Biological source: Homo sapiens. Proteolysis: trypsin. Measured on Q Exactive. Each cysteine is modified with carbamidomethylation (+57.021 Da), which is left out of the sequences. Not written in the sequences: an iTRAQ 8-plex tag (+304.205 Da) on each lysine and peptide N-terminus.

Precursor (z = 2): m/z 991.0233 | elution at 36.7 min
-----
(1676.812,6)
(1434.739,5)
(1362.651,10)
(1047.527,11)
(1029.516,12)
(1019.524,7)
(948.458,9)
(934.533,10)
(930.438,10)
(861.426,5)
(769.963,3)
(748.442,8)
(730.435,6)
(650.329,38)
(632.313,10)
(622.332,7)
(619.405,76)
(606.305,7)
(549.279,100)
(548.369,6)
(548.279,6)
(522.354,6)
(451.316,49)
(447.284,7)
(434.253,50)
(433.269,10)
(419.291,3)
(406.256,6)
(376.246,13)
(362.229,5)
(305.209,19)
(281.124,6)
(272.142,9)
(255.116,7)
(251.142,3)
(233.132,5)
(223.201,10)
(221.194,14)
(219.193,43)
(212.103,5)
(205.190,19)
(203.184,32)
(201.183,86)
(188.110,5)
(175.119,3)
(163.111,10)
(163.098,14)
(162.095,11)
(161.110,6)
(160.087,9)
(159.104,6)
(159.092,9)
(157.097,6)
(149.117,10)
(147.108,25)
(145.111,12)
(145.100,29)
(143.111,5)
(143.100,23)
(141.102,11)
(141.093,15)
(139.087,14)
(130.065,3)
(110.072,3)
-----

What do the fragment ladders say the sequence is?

Precursor (2+) at m/z 991.0233: neutral mass 1980.032 Da.

y ladder, read from the C-terminal end, beginning with water plus a proton (19.018):
y1 451.316: +432.298 = K(+304.21)
y2 522.354: +71.038 = A
y3 619.405: +97.051 = P
y4 748.442: +129.037 = E
y5 934.533: +186.091 = W
From: last y ion; to: whole peptide (MH+); difference: 1046.51 = residues left unassigned

The b series goes from the N-terminus, and its starting value is a proton (1.007):
b1 434.253: +433.246 = E with the terminal +304.21
b2 549.279: +115.026 = D
b3 650.329: +101.050 = T
b5 861.426: +211.097 = possibly N + P
b6 948.458: +87.032 = S
b7 1047.527: +99.069 = V
b9 1362.651: +315.124 = possibly E + W
Step from the last b ion to MH+ less water: 600.38 = residues left unassigned

So far the sequence reads EDT(211.097 Da)SVWEPAK, with masses in place of the unread parts.

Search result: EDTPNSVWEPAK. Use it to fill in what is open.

The gap of 211.097 is PN, calculated 211.096.
Total: 1980.041 Da calculated, 1980.032 Da from the precursor.

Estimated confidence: 99%
Interpreted peaks: b2 (549.279), y3 (619.405), b1 (434.253), y1 (451.316), b3 (650.329), intact tag (305.209), b7-H2O (1029.516), b7 (1047.527), b9 (1362.651), b6-H2O (930.438), y5 (934.533), b3-H2O (632.313), b6 (948.458), imm(W) (159.092), y4 (748.442), a7 (1019.524), a3 (622.332), y2 (522.354), a1 (406.256), y4-H2O (730.435), int PN (212.103), b5 (861.426)